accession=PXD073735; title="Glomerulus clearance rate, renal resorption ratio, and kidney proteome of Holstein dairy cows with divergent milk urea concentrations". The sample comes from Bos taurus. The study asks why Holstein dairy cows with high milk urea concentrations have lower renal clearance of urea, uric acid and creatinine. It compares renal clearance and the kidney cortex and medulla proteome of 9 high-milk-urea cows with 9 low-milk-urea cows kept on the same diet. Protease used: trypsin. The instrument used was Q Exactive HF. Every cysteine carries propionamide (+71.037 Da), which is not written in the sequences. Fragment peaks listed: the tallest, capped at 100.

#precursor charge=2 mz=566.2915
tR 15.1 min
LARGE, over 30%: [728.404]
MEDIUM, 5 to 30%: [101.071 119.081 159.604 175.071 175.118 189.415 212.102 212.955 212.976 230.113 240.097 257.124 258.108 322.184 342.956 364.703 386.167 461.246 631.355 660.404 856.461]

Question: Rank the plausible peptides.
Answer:
- SSTQPAVSQAR (99%)

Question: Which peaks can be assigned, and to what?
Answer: 175.118 y1 | 461.246 y4 | 631.355 y6 | 728.404 y7 | 364.703 y7^2+ | 856.461 y8 | 175.071 b2 | 258.108 b3-H2O | 386.167 b4-H2O | 212.102 int. TQ-H2O | 230.113 int. TQ | 101.071 imm Q

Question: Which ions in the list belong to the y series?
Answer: y1, y4, y6, y7 and y8.

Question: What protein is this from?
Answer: NADH dehydrogenase [ubiquinone] iron-sulfur protein 7, mitochondrial (NDUFS7, P42026), residues 39 to 49.

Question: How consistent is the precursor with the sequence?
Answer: By calculation the m/z is 566.2913, which means an error of +0.4 ppm.